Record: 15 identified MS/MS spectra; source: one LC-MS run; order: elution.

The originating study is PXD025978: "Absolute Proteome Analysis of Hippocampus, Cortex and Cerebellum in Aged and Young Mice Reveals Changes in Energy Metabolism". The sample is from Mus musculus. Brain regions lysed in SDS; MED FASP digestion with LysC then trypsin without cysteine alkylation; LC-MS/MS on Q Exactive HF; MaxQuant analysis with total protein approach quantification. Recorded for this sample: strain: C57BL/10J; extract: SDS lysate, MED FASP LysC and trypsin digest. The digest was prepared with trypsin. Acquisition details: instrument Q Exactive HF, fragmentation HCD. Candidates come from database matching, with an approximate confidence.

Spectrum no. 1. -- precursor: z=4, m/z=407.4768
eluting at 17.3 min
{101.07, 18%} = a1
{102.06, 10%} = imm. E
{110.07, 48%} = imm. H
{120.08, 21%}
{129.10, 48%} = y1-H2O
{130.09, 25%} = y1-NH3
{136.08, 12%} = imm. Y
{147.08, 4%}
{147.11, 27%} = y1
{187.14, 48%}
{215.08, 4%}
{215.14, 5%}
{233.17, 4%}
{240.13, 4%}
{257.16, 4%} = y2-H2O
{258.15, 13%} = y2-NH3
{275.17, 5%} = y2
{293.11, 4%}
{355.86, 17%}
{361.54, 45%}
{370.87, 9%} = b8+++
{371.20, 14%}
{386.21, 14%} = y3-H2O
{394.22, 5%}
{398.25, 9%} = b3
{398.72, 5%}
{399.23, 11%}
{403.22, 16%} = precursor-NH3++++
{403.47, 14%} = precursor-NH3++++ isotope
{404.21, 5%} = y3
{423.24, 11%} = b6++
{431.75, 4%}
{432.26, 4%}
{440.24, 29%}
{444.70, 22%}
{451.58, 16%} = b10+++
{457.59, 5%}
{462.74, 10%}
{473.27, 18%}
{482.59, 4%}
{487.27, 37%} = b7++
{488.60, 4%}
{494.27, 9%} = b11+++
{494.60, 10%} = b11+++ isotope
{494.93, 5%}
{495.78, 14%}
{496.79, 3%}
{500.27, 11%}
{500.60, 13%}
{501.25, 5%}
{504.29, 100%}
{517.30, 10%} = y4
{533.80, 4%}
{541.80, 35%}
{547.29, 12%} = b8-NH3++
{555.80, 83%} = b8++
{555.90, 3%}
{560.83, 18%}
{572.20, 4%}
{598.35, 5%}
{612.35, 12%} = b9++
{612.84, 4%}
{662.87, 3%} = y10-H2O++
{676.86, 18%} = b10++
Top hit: QRLRYQQHLEQK (confidence 0.99)
Precursor error: +1.9 ppm

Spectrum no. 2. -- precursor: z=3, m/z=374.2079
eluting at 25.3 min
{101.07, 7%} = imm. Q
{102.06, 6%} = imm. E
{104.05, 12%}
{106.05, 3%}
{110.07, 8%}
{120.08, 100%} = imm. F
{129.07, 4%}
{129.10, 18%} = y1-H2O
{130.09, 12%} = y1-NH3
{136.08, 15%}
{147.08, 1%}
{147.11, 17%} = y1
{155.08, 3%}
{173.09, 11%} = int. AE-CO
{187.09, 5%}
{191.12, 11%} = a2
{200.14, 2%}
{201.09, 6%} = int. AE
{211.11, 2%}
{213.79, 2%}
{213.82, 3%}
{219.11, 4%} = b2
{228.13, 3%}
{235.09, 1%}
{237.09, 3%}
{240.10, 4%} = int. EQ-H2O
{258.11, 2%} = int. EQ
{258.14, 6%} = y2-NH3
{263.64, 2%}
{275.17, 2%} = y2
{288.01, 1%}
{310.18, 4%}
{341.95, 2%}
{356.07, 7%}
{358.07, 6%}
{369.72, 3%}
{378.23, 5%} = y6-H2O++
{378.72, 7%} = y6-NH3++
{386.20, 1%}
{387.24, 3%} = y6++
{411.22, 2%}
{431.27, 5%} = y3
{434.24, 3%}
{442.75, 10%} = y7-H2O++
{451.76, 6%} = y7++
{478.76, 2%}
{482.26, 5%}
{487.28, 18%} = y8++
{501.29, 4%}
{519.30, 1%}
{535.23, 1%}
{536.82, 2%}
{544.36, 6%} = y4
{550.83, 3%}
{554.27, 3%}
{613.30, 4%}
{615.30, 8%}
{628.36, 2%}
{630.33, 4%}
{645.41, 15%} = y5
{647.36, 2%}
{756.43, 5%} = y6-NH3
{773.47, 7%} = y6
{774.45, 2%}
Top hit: FAEQTLRQK (confidence 0.99)
Precursor error: -1.6 ppm

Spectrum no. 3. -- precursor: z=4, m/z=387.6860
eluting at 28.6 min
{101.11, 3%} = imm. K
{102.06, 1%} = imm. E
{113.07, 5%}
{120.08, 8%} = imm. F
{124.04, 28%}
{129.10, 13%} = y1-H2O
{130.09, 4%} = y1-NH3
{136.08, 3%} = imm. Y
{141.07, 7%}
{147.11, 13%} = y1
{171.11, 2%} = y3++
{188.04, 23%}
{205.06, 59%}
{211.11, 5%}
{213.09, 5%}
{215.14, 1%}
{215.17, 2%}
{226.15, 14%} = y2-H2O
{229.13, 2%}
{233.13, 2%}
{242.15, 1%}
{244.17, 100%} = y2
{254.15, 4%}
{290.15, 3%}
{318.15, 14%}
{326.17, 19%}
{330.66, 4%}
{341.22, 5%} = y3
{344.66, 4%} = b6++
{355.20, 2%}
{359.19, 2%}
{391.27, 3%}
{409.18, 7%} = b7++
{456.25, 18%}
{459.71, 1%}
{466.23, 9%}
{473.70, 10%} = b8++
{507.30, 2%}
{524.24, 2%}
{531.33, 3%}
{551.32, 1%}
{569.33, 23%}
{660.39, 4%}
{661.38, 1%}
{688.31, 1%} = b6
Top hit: SGRSYHEEFNPPK (confidence 0.99)
Precursor error: -1.0 ppm

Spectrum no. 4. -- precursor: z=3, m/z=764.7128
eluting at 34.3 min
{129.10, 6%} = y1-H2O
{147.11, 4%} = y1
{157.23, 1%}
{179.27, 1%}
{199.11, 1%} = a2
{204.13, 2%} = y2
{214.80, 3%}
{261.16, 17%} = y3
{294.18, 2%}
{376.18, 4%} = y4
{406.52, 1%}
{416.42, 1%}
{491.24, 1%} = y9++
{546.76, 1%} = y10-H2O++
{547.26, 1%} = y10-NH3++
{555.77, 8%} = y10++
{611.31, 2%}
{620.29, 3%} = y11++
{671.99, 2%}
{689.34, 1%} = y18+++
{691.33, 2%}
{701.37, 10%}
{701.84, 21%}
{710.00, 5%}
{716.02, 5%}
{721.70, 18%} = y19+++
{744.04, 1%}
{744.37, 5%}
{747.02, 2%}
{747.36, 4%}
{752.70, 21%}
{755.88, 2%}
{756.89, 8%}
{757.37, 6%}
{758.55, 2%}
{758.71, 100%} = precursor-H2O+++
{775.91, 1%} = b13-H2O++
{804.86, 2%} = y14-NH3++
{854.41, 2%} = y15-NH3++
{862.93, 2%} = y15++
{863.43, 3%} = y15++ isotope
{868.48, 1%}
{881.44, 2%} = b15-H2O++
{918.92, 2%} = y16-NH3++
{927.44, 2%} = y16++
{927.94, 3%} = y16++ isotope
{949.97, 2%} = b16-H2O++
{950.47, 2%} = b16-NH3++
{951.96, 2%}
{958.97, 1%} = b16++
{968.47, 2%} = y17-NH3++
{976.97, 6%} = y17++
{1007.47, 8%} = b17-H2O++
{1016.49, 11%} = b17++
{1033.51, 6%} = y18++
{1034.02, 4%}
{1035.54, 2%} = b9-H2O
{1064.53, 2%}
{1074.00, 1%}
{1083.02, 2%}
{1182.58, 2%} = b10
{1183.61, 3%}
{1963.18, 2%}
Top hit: EPIVEVRTEEERTPNHDGGK (confidence 0.99)
Precursor error: +1.0 ppm

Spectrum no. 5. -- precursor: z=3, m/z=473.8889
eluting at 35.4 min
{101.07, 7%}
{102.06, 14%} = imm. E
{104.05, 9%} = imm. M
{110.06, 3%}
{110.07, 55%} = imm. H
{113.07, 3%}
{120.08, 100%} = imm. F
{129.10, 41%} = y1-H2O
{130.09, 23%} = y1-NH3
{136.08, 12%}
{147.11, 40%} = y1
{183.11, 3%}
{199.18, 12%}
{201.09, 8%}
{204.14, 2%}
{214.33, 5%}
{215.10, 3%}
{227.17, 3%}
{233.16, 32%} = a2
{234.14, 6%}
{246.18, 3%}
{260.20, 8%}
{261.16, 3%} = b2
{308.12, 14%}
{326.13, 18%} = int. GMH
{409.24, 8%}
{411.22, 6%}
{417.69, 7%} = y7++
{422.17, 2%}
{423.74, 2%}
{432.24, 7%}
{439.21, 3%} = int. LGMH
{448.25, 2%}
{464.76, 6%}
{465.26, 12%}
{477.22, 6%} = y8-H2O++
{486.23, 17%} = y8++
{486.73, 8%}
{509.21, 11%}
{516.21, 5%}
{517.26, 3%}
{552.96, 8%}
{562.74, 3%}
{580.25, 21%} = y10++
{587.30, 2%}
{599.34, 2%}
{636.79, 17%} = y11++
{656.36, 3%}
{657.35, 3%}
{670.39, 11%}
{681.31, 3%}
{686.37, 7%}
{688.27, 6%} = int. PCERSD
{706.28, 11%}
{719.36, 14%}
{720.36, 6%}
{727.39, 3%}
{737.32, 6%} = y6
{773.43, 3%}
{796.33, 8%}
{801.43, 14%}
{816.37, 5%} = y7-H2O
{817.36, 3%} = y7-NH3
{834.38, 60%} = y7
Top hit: FLGMHPCERSDK (confidence 0.99)
Precursor error: +1.0 ppm

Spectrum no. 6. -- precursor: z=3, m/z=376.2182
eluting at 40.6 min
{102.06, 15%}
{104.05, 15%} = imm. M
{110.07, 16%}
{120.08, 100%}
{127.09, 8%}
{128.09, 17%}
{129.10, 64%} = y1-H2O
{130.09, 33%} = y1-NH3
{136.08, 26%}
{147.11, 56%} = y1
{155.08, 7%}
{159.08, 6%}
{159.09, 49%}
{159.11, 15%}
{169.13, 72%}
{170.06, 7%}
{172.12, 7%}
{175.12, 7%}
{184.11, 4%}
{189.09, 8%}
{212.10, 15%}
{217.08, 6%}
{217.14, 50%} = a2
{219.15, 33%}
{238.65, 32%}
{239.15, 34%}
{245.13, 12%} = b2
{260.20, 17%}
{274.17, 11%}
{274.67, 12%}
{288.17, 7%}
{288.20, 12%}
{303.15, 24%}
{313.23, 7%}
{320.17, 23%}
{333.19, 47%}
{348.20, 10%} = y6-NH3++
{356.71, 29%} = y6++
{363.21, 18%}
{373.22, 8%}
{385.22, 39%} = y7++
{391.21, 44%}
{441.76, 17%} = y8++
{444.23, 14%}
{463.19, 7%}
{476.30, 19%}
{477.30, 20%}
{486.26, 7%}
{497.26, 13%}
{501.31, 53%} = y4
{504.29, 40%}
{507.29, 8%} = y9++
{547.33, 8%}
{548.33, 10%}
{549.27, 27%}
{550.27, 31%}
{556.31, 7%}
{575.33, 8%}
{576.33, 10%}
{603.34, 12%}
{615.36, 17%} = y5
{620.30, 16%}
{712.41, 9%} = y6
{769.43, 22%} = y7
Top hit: LMLGPNPTRK (confidence 0.99)
Precursor error: -0.1 ppm

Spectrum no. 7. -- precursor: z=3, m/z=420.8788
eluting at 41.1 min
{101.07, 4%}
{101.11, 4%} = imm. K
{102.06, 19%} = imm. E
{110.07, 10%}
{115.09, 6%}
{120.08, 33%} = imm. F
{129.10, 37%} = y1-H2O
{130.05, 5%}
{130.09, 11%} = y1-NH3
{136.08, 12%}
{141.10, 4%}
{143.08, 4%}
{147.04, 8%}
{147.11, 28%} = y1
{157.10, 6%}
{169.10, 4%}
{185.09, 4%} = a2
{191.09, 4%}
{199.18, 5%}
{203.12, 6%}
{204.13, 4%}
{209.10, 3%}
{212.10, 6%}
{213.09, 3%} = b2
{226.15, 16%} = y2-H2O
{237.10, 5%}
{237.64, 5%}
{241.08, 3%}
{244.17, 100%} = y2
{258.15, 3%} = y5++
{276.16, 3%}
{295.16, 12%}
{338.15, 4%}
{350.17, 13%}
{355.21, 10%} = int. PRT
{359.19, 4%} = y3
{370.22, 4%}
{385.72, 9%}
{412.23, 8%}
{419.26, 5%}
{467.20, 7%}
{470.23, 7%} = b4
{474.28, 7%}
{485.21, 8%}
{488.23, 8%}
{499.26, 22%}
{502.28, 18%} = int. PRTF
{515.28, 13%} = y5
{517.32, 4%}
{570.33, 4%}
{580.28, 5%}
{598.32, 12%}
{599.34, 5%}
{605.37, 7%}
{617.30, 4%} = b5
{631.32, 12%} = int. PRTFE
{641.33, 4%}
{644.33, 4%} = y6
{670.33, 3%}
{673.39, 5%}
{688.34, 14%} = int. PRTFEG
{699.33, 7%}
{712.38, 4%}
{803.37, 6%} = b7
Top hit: DPRTFEGVDPK (confidence 0.99)
Precursor error: -0.0 ppm

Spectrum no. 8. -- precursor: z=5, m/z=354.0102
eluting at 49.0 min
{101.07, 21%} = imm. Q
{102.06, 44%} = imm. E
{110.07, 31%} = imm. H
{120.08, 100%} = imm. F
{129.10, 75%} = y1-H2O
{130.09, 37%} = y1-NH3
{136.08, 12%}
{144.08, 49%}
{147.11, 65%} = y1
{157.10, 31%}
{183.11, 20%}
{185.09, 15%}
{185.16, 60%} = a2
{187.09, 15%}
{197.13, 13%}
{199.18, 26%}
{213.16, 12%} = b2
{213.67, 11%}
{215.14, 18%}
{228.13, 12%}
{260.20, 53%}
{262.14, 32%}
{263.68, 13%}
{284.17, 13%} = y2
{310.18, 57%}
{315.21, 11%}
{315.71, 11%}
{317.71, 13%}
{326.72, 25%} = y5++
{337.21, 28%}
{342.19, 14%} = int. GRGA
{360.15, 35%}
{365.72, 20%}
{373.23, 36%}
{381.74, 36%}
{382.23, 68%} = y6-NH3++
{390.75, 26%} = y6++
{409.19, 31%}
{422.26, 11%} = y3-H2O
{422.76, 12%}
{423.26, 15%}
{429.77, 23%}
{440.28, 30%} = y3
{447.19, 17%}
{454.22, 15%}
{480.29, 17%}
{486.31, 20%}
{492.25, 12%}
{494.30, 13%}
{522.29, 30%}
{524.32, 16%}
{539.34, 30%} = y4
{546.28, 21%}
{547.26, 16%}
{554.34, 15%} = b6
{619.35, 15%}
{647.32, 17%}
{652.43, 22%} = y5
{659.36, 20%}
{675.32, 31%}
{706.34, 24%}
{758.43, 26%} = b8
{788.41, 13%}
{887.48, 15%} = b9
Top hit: VIGRGAFGEVQLVRHK (confidence 0.99)
Precursor error: +2.0 ppm

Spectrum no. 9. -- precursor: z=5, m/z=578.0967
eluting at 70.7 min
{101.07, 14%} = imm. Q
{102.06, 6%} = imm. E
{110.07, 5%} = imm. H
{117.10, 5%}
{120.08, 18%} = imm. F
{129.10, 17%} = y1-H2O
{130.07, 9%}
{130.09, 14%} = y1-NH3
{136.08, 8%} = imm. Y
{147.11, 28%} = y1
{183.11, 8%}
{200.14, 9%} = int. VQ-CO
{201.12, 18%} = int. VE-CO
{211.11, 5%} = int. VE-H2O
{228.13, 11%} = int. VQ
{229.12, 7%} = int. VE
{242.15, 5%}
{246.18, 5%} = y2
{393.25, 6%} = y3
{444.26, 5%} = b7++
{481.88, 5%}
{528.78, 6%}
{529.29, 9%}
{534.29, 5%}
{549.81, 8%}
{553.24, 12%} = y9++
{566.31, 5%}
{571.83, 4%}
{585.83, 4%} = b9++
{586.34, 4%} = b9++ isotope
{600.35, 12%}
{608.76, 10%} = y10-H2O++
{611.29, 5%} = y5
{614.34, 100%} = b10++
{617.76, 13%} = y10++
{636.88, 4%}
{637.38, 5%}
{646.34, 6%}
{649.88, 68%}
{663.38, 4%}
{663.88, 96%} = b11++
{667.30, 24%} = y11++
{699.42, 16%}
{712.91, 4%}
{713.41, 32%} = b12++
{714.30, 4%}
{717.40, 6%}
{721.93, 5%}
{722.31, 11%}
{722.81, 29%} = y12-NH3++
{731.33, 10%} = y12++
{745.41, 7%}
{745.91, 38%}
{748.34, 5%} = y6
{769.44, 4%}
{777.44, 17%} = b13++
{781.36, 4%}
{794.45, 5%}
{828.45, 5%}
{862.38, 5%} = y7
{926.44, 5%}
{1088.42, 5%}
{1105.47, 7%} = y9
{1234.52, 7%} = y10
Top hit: LVRARQYPWGVVQVENENHCDFVK (confidence 0.99)
Precursor error: +2.6 ppm

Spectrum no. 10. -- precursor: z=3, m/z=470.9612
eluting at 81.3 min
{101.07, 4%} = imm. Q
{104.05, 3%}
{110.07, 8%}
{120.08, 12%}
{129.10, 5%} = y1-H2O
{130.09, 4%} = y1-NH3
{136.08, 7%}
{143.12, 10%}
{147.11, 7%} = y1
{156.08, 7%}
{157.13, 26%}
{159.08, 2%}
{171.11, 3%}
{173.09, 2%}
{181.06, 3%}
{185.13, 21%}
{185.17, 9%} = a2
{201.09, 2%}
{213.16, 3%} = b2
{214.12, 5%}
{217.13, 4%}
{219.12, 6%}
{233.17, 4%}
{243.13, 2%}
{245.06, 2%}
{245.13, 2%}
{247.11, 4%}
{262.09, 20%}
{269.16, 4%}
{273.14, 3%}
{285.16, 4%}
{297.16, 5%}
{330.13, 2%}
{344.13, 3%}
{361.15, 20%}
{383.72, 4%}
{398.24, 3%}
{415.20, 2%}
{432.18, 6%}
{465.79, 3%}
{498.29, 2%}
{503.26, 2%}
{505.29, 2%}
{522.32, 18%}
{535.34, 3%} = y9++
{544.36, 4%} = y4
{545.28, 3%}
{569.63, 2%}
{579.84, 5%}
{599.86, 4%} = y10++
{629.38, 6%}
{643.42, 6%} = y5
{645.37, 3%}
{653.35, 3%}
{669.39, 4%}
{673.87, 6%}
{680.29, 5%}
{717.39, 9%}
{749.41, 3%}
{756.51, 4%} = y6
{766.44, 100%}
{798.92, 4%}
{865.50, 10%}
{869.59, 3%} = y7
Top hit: VLEAELLVLRQK (confidence 0.90)
Precursor error: +0.8 ppm

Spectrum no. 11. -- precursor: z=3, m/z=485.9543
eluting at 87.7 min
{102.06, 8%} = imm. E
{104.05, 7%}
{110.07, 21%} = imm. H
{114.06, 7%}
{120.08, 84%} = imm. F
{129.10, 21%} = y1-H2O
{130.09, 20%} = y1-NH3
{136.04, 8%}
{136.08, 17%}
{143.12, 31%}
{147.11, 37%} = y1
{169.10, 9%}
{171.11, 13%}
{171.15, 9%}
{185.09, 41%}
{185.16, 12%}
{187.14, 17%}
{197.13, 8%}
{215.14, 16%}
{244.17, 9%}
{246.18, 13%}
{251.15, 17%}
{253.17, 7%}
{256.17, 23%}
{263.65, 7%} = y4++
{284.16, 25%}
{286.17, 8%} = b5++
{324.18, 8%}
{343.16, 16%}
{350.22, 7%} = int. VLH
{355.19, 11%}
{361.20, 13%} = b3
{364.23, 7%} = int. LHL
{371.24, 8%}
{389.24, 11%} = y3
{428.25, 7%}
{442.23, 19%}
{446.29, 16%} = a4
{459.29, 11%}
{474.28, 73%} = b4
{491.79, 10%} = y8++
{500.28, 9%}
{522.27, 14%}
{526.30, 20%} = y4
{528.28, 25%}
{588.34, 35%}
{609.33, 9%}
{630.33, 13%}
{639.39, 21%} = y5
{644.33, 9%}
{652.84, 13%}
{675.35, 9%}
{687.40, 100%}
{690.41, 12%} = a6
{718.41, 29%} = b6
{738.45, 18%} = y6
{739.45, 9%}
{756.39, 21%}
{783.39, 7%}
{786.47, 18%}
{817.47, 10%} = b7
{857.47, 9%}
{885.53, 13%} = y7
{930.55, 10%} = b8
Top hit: RFGLPFVLHLEK (confidence 0.99)
Precursor error: +0.9 ppm

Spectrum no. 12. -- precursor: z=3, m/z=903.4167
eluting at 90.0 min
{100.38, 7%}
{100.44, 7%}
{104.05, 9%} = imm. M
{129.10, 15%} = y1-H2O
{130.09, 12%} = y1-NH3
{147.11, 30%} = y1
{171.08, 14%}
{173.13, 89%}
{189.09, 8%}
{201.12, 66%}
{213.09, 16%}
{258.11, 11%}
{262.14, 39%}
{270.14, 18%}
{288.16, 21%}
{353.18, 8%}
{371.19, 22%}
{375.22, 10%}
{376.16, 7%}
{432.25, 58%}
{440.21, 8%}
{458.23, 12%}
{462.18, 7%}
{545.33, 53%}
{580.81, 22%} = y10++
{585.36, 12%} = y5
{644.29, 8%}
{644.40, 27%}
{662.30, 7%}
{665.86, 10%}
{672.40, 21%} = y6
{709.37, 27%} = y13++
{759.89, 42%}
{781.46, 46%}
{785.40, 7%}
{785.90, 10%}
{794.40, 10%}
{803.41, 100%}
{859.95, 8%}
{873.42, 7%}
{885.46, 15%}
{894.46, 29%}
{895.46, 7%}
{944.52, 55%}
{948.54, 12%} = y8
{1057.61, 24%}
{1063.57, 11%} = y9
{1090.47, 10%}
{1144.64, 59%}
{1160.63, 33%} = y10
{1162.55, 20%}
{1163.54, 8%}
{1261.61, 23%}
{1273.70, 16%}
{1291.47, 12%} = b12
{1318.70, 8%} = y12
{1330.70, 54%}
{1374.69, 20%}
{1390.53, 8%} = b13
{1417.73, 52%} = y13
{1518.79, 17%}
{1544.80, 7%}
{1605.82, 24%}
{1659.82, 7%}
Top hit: MDETGMVHCDTAVGTPDYISPEVLK (confidence 0.90)
Precursor error: +3.8 ppm
Likely also present: SLSTSGESLYHVLGLDK [z=2] - 201.12 -> b2; 262.14 -> y2; 288.16 -> b3; 375.22 -> y3; 432.25 -> y4; 545.33 -> y5; 644.40 -> y6; 662.30 -> b7; 781.46 -> y7; 944.52 -> y8; 1057.61 -> y9; 1144.64 -> y10; 1261.61 -> b12; 1330.70 -> y12; 1374.69 -> b13; 1518.79 -> y14; 1544.80 -> b15; 1605.82 -> y15; 1659.82 -> b16

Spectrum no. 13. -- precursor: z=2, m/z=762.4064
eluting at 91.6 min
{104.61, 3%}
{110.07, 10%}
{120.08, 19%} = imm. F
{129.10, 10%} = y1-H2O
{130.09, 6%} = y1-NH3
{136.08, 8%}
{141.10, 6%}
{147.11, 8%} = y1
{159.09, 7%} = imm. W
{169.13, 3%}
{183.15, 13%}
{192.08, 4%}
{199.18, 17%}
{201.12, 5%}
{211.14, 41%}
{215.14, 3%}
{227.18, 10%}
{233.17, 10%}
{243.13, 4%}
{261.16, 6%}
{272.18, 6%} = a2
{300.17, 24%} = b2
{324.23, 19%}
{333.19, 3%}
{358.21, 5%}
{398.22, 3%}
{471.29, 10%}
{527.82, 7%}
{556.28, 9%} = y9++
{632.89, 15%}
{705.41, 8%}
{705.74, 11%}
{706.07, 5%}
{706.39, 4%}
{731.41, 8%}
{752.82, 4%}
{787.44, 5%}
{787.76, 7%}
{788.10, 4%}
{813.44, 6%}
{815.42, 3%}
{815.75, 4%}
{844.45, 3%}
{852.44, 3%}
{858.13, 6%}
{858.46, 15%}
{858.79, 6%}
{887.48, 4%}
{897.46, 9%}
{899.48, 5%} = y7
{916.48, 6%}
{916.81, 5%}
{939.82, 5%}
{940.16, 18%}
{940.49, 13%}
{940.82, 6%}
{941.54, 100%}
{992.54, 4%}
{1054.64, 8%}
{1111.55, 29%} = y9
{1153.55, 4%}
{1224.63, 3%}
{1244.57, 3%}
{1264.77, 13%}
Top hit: IWIPDTFFRNSK (confidence 0.85)
Precursor error: +3.3 ppm

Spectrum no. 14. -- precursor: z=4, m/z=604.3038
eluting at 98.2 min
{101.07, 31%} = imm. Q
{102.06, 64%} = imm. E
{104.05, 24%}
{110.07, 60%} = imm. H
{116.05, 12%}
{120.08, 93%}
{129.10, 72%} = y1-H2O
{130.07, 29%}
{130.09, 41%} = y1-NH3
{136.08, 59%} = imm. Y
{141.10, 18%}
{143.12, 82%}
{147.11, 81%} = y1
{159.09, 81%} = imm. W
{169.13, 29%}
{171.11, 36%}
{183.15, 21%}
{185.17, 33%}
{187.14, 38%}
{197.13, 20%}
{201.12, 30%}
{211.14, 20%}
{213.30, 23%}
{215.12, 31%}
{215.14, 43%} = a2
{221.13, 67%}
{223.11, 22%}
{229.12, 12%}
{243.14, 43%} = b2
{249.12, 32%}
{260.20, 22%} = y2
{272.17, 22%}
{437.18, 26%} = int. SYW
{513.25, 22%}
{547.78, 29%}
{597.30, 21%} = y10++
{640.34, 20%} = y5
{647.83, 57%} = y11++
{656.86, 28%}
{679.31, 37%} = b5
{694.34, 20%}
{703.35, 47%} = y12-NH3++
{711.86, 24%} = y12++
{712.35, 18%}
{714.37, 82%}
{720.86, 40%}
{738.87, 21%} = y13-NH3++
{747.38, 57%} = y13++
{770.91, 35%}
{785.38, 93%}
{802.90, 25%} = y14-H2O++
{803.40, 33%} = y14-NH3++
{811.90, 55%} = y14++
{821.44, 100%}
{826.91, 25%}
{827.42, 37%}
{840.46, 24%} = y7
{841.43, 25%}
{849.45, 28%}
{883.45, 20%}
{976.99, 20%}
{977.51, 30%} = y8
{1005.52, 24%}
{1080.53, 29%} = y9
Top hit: LESYWIEAQTLCHTVNEHLK (confidence 0.99)
Precursor error: +5.2 ppm

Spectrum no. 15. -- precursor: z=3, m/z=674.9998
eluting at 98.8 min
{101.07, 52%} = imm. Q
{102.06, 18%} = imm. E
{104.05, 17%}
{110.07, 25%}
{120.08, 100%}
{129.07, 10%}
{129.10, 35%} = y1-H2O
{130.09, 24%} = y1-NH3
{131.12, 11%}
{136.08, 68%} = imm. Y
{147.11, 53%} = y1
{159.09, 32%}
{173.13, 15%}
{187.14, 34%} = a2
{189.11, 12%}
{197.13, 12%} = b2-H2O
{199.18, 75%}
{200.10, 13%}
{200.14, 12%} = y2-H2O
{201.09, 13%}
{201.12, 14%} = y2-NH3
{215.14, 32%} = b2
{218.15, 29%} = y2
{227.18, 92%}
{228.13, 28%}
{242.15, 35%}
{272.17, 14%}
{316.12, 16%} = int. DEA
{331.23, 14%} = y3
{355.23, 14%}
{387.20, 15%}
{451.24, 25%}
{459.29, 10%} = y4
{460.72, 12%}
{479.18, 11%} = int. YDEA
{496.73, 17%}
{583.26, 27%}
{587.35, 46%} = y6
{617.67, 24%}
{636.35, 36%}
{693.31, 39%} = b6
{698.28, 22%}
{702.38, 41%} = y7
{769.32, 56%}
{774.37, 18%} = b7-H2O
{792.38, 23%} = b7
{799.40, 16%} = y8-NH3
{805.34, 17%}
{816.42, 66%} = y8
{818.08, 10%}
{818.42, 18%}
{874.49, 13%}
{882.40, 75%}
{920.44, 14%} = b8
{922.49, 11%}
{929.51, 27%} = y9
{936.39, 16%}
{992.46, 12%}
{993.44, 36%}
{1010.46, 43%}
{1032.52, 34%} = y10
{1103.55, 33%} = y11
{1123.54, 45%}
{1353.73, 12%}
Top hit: LTYDEAVQACLNDGAQIAK (confidence 0.99)
Precursor error: +2.4 ppm
Likely also present: LLIQLADGFCEK [z=2] - 227.18 -> b2; 583.26 -> y5; 698.28 -> y6; 769.32 -> y7; 882.40 -> y8; 1010.46 -> y9; 1123.54 -> y10